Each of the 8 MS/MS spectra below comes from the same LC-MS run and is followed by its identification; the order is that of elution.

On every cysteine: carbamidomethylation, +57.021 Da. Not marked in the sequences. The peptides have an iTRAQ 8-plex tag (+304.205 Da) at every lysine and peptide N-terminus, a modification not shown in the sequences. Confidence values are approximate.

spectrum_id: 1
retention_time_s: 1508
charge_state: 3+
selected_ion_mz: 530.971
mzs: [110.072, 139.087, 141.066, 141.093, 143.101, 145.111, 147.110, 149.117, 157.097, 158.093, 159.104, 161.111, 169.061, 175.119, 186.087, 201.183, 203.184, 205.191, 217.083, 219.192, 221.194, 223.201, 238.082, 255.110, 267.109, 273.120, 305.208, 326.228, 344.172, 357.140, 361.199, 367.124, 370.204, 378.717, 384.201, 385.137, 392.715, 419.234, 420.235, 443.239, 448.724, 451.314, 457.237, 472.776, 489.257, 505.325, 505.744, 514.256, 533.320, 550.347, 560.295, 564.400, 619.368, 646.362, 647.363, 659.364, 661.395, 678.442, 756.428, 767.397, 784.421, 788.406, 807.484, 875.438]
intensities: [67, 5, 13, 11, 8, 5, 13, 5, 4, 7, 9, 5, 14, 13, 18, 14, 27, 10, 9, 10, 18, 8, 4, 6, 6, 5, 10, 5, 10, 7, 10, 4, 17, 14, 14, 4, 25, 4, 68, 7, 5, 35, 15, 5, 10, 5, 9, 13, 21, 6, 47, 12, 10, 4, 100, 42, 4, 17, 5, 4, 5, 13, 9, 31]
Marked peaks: y1 +K 451.31; y2 +L 564.40; y3 +N 678.44; y4 +E 807.48; y5^2+ +H 472.78; b1 +D 420.24; b2 +L 533.32; b3 +N 647.36; b4 +H 784.42; b4^2+ 392.72; b5^2+ +E 457.24; b6^2+ +N 514.26; b4-NH3 767.40; b4-NH3^2+ 384.20; b5-NH3^2+ 448.72; b6-NH3^2+ 505.74; a2 505.33; a3 619.37; a4 756.43; int(HE) 267.11; H immonium 110.07
Possible identities:
1. DLNHENLK: 99%
Mods: only the fixed ones
Explained intensity: 48%
Bond coverage: 7 of 7
Protein: Creatine kinase M-type (CKM, Q5XLD3)
Position in protein: 109-116
Measured neutral mass: 1589.891 Da
Residues whose order the peaks leave open: none

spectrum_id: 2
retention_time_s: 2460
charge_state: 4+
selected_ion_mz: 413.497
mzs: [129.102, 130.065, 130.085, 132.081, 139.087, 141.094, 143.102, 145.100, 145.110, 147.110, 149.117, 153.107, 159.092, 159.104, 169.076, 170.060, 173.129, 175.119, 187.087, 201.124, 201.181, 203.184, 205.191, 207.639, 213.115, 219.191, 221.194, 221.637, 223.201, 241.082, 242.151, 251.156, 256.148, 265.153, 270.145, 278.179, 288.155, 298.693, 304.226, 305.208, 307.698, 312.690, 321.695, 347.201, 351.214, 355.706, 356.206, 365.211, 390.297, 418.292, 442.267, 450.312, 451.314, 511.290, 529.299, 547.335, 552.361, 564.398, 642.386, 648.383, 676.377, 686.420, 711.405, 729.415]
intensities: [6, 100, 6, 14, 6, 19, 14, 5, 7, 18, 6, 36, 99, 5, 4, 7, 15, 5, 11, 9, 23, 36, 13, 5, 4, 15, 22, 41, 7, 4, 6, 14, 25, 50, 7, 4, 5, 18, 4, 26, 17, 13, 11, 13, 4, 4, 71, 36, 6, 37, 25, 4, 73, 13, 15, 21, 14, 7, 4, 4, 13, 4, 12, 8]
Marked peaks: y1 +K 451.31; y2 +T 552.36; b1 +H 442.27; b1^2+ 221.64; b2 +S 529.30; b2^2+ 265.15; b3 +I 642.39; b3^2+ 321.70; b4 +S 729.42; b4^2+ 365.21; b2-H2O 511.29; b2-H2O^2+ 256.15; b3-H2O^2+ 312.69; b4-H2O 711.41; b4-H2O^2+ 356.21; int(SI-CO) 173.13; int(SI) 201.12; int(SIS-H2O) 270.15; int(SIS) 288.16; W immonium 159.09; tag ion 305.21
Possible identities:
1. HSISLAWTK: 98%
Mods: only the fixed ones
Explained intensity: 49%
Bond coverage: 6 of 8
Measured neutral mass: 1649.959 Da
Residues whose order the peaks leave open: L5-W7

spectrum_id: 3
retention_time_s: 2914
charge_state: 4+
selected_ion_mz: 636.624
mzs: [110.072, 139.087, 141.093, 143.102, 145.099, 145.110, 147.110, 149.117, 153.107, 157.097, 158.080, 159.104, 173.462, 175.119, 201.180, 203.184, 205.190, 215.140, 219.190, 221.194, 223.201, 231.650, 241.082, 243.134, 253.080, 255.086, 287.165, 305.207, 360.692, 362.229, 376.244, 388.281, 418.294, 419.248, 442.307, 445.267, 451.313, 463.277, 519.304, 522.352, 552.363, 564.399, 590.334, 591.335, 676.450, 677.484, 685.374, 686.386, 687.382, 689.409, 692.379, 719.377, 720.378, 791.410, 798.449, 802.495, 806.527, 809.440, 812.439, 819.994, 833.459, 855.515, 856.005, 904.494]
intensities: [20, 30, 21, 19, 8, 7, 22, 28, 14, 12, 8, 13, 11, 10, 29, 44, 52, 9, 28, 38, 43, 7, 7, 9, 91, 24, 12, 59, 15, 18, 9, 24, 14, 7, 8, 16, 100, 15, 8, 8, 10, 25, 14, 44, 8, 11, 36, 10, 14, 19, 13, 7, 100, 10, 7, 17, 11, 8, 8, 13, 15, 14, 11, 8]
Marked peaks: y1 +K 451.31; y2 +I 564.40; y3 +L 677.48; y4 +E 806.53; y6^2+ +KI 676.45; y9^2+ +GDD 819.99; y10^2+ +A 855.52; b1 +G 362.23; b2 +T 463.28; b3 +Q 591.34; b4 +E 720.38; b5 +I 833.46; b6 +A 904.49; b10^2+ 812.44; b2-H2O 445.27; a4 692.38
Possible identities:
1. GTQEIAGDDKIELIK at M+1: 99%
Mods: only the fixed ones
Explained intensity: 31%
Bond coverage: 12 of 14
Measured neutral mass: 2542.467 Da (M+1 peak)
Residues whose order the peaks leave open: G7-D9

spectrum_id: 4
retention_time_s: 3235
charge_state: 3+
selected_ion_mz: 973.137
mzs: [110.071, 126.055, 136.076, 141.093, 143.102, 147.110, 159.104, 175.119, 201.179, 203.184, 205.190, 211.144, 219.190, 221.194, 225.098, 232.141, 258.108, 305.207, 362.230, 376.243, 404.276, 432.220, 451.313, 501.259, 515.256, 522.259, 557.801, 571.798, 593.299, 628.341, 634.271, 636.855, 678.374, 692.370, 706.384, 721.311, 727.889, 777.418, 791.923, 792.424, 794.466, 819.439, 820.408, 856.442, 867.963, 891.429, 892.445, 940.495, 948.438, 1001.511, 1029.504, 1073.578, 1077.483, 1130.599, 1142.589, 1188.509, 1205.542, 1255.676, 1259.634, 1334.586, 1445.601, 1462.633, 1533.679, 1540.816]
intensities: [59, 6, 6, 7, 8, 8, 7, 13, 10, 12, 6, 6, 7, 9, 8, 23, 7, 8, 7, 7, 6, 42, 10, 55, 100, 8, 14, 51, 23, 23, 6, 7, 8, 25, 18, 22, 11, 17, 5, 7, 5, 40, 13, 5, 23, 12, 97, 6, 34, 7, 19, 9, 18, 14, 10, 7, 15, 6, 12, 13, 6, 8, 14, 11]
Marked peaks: y1 +R 175.12; y2 +G 232.14; y4 +AE 432.22; y6 +SD 634.27; y7 +S 721.31; y9 +AV 891.43; y10 +G 948.44; y11 +E 1077.48; y12 +Q 1205.54; y13 +E 1334.59; y14 +Q 1462.63; y15 +A 1533.68; b1 +G 362.23; b2 +C 522.26; b3 +A 593.30; b4 +L 706.38; b5 +A 777.42; b6 +D 892.45; b7 +H 1029.50; b7^2+ 515.26; b8 +L 1142.59; b8^2+ 571.80; b9 +L 1255.68; b9^2+ 628.34; b10^2+ +Q 692.37; b11^2+ +A 727.89; b12^2+ +Q 791.92; b13^2+ +E 856.44; y12-NH3 1188.51; y14-NH3 1445.60; a7 1001.51; int(QE) 258.11; H immonium 110.07; b12^2+ iso1 792.42
Possible identities:
1. GCALADHLLQAQEQEGAVSSDAEGR at M+1: 99%
Mods: only the fixed ones
Explained intensity: 68%
Bond coverage: 21 of 24
Measured neutral mass: 2916.389 Da (M+1 peak)
Residues whose order the peaks leave open: A17-V18, S20-D21, A22-E23

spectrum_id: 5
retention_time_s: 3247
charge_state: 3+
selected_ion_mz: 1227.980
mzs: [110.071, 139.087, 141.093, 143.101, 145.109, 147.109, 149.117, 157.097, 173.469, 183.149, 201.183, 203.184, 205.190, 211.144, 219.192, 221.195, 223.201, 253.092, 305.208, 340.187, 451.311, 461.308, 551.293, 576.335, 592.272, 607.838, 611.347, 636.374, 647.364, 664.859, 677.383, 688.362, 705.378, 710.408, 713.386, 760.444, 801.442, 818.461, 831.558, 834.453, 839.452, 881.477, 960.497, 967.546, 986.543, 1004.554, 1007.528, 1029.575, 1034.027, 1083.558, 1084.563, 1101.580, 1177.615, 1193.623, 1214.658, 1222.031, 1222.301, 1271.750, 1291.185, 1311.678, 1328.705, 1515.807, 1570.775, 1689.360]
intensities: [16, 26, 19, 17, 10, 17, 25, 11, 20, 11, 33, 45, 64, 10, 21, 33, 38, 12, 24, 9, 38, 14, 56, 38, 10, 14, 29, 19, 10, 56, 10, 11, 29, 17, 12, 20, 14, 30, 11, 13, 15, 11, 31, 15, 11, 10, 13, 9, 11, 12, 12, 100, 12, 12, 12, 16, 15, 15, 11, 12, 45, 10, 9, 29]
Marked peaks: y1 +K 451.31; y2 +C 611.35; y3 +V 710.41; y4 +E 839.45; y5 +K 1271.75; y5^2+ 636.37; y7 +ED 1515.81; y9^2+ +FV 881.48; y11^2+ +HD 1007.53; b1 +R 461.31; b2 +D 576.34; b3 +E 705.38; b4 +L 818.46; b6 +PA 986.54; b7 +D 1101.58; b7^2+ 551.29; b8 +L 1214.66; b8^2+ 607.84; b9 +N 1328.71; b9^2+ 664.86; b10^2+ +P 713.39; b12^2+ +LE 834.45; b14^2+ +HD 960.50; b15^2+ +F 1034.03; b16^2+ +V 1083.56; b3-NH3 688.36; b4-NH3 801.44; b7-NH3 1084.56; b9-NH3 1311.68; a3 677.38; int(LP-CO) 183.15; int(LP) 211.14; int(HD) 253.09; int(ELP) 340.19; int(PLEHD) 592.27; H immonium 110.07; tag ion 305.21
Possible identities:
1. RDELPADLNPLEHDFVEDKEVCK at M+1: 99%
Mods: only the fixed ones
Explained intensity: 59%
Bond coverage: 18 of 22
Measured neutral mass: 3680.918 Da (M+1 peak)
Residues whose order the peaks leave open: P5-A6, L11-E12, H13-D14, E17-D18

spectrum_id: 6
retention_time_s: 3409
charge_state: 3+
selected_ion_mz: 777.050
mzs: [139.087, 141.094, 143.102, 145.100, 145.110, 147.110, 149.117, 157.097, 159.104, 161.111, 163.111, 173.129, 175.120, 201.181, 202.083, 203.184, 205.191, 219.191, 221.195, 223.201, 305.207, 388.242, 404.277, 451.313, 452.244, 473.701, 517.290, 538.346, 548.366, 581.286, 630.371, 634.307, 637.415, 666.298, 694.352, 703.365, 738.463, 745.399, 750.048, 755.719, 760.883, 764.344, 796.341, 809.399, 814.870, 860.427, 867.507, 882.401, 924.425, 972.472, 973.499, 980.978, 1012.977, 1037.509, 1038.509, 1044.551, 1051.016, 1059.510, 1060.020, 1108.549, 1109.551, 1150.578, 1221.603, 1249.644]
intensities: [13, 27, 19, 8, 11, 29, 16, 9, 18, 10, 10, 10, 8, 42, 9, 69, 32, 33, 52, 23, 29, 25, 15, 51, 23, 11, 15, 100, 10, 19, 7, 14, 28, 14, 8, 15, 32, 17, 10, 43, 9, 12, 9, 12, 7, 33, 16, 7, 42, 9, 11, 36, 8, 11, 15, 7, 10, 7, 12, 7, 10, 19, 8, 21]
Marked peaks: y1 +K 451.31; y2 +S 538.35; y3 +V 637.42; y4 +T 738.46; y8 1221.60; y10^2+ +LA 703.37; y11^2+ +D 760.88; b1 +M(+15.99) 452.24; b2 +E 581.29; b4 +ID 809.40; b5 +D 924.43; b6 +L 1037.51; b7 +A 1108.55; y10-H2O^2+ 694.35; b2-CH4SO 517.29; b3-CH4SO 630.37; b4-CH4SO 745.40; b5-CH4SO 860.43; b7-CH4SO 1044.55; precursor-CH4SO^3+ 755.72
Possible identities:
1. M(+15.99)EIDDLASNMETVSK, carrying a sodium ion in place of a proton (+21.982 Da) at an undetermined site: 90%
Measured neutral mass: 2328.128 Da

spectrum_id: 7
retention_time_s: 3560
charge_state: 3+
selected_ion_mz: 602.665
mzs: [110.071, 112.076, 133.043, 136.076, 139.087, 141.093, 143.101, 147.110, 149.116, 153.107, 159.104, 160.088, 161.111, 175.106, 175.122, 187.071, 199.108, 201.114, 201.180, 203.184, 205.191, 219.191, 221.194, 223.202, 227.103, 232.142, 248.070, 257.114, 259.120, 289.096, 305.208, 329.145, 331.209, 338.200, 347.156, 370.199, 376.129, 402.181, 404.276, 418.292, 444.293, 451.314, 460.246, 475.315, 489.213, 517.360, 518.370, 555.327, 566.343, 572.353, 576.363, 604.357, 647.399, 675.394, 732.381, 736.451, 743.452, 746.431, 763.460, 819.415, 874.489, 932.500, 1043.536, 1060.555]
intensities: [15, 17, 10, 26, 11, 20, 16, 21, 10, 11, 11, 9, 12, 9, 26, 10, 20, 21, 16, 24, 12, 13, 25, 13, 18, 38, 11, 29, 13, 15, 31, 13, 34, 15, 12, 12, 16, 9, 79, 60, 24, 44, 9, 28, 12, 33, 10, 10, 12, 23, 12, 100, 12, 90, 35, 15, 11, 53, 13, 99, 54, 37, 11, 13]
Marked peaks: y1 +R 175.12; y2 +G 232.14; y3 +V 331.21; y4 +I 444.29; y5 +Q 572.35; y6 +C 732.38; y7 +S 819.42; y8 +L 932.50; y9 +Q 1060.56; b1 +L 418.29; b2 +G 475.32; b3 +E 604.36; b4 +A 675.39; b5 +A 746.43; b6 +Q 874.49; y5-NH3 555.33; y9-NH3 1043.54; a3 576.36; a4 647.40; int(GE) 187.07; int(SC) 248.07; int(CQ) 289.10; int(GEAA) 329.15; int(SCQ) 376.13; int(CQI) 402.18; int(QLSC) 489.21; C(cam) immonium 133.04
Possible identities:
1. LGEAAQLSCQIVGR: 99%
Mods: only the fixed ones
Explained intensity: 55%
Bond coverage: 13 of 13
Measured neutral mass: 1804.973 Da
Residues whose order the peaks leave open: none

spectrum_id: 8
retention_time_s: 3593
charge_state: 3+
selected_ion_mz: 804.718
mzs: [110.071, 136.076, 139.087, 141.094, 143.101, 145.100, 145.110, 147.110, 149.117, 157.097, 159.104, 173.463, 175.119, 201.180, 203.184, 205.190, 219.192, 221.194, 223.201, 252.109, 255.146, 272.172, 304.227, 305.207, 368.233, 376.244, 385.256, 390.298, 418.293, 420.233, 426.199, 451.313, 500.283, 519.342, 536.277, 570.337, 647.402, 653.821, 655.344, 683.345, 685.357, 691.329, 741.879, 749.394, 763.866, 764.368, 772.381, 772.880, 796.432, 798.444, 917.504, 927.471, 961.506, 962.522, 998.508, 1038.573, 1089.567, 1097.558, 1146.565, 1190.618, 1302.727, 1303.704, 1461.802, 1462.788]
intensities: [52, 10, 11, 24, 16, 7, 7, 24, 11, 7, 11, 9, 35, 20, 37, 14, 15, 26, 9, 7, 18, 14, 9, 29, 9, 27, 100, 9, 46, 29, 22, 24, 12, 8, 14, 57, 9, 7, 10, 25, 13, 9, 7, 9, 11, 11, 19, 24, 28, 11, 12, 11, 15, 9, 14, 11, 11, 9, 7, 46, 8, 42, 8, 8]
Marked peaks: y1 +R 175.12; y3 +PL 385.26; y4 +D 500.28; b1 +A 376.24; b2 +C 536.28; b3 +F 683.35; b4 +L 796.43; b5 +M 927.47; b6 +A 998.51; b9^2+ +HNG 653.82; y3-NH3 368.23; a3 655.34; H immonium 110.07
Possible identities:
1. ACFLMAHNGWVM(+15.99)GDDPLR at M+2: 90%
2. ACFLMAHNGW(+15.99)VMGDDPLR at M+2: 5%
Mods: oxidation on M12
Explained intensity: 29%
Bond coverage: 10 of 17
Measured neutral mass: 2411.132 Da (M+2 peak)
Residues whose order the peaks leave open: H7-G9, W10-D14, P16-L17

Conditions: Source species: Sus scrofa domesticus. The sample: run type: fraction series; strain: Duroc x Landrace x Large White crossbred; material: longissimus dorsi skeletal muscle; multiplexed diets: control (1.31% lysine), lysine deficiency (0.83% lysine), lysine rescue, pooled reference; fraction: 8. Peptides were generated by digestion with trypsin. Instrument: Orbitrap Fusion (fragmentation by HCD).